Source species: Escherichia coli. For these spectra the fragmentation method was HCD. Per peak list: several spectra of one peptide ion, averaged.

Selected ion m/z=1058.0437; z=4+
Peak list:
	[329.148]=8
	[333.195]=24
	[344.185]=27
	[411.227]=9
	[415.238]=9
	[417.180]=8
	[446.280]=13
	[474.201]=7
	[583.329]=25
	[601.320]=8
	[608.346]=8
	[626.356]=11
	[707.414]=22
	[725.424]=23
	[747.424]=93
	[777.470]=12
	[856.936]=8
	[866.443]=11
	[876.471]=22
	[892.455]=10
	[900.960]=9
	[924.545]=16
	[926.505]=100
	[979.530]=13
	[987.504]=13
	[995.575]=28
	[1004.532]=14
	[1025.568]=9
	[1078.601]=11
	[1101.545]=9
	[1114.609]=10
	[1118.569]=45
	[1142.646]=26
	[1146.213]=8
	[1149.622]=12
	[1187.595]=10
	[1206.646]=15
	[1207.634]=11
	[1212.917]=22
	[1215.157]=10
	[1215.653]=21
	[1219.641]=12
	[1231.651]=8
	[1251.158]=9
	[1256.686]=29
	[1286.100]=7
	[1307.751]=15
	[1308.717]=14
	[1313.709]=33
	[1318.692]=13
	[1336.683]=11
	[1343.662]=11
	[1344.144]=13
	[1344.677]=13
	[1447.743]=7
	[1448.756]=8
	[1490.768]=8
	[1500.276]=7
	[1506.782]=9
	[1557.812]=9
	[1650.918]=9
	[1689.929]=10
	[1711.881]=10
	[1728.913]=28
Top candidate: ATLLQLHFAFNGPFGDAMAEQLKPLAESINQEPGFLWK
Chance of being right: 99%
Molecular formula: C197H294N48O54S
Theoretical neutral mass: 4228.1456 Da
Bonds covered: 19 of 37
Protein match: Putative monooxygenase YdhR (ydhR, P0ACX3)
Protein's organism: Escherichia coli
Order taken from the database: A1-H7, P13-F14, G15-A17, A19-K23, P24-A26, P33-F35, W37-K38
Labelled peaks:
* 333.20 = y2
* 446.28 = y3
* 747.42 = y6
* 876.47 = y7
* 1004.53 = y8
* 1118.57 = y9
* 1231.65 = y10
* 1318.69 = y11
* 1447.74 = y12
* 1728.91 = y15
* 1149.62 = y20++
* 1215.16 = y21++
* 1336.68 = y24++
* 777.47 = b7
* 924.55 = b8
* 995.58 = b9
* 1142.65 = b10
* 1256.69 = b11
* 1313.71 = b12
* 1557.81 = b14
* 900.96 = b17++
* 1251.16 = b23++
* 987.50 = y8-NH3
* 1101.55 = y9-NH3
* 1206.65 = y21-NH3++
* 1711.88 = b16-H2O
* 856.94 = b16-NH3++
* 892.46 = b17-NH3++
* 1490.77 = b28-H2O++
* 329.15 = internal-AEQ
* 411.23 = internal-PLAE
* 415.24 = internal-PGFL
* 417.18 = internal-PFGD
* 601.32 = internal-PGFLW
* 1215.65 = y21++ iso1
* 1448.76 = y12 iso1